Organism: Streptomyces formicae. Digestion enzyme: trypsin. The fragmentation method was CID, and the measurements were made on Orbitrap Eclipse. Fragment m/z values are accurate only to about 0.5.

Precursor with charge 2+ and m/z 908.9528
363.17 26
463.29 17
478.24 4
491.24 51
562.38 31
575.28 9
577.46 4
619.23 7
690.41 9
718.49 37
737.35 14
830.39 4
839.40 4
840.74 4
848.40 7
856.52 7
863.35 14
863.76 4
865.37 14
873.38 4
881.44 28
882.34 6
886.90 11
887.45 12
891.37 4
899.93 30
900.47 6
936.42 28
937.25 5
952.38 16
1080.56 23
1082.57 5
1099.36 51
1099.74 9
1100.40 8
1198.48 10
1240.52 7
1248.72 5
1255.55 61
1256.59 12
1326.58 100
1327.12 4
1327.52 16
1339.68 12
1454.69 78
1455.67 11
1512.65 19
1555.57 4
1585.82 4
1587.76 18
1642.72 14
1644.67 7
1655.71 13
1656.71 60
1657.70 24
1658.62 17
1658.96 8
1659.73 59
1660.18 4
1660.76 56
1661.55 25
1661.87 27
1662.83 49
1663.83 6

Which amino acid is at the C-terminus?
R, that is, arginine.

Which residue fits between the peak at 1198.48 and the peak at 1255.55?
The two peaks differ by 57.07; this matches glycine (G), residue mass 57.02.

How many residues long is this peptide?
A total of 13 residues.

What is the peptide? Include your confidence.
(+304.21)-WAGVYAQC(+57.02)VDTSR
Assignment confidence: 99%

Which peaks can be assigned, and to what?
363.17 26 y_3
463.29 17 a_1
478.24 4 y_4
491.24 51 b_1
562.38 31 b_2
575.28 9 unassigned
577.46 4 y_5
619.23 7 unassigned
690.41 9 a_4
718.49 37 b_4
737.35 14 y_6
830.39 4 unassigned
839.40 4 unassigned
840.74 4 unassigned
848.40 7 y_7-NH3
856.52 7 unassigned
863.35 14 b_5-H2O
863.76 4 unassigned
865.37 14 y_7
873.38 4 unassigned
881.44 28 b_5
882.34 6 b_5 isotope
886.90 11 unassigned
887.45 12 unassigned
891.37 4 unassigned
899.93 30 p-H2O 2+
900.47 6 unassigned
936.42 28 y_8
937.25 5 y_8 isotope
952.38 16 b_6
1080.56 23 b_7
1082.57 5 y_9-NH3
1099.36 51 y_9
1099.74 9 unassigned
1100.40 8 unassigned
1198.48 10 y_10
1240.52 7 b_8
1248.72 5 unassigned
1255.55 61 y_11
1256.59 12 y_11 isotope
1326.58 100 y_12
1327.12 4 unassigned
1327.52 16 unassigned
1339.68 12 b_9
1454.69 78 b_10
1455.67 11 b_10 isotope
1512.65 19 unassigned
1555.57 4 unassigned
1585.82 4 unassigned
1587.76 18 unassigned
1642.72 14 b_12
1644.67 7 unassigned
1655.71 13 unassigned
1656.71 60 unassigned
1657.70 24 unassigned
1658.62 17 unassigned
1658.96 8 unassigned
1659.73 59 unassigned
1660.18 4 unassigned
1660.76 56 unassigned
1661.55 25 unassigned
1661.87 27 unassigned
1662.83 49 unassigned
1663.83 6 unassigned

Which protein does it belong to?
Putative secreted oxidoreductase (KY5_3001c, A0A291Q8J0), residues 324 to 336.

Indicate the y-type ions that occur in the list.
y3, y4, y5, y6, y7, y8, y9, y10, y11 and y12.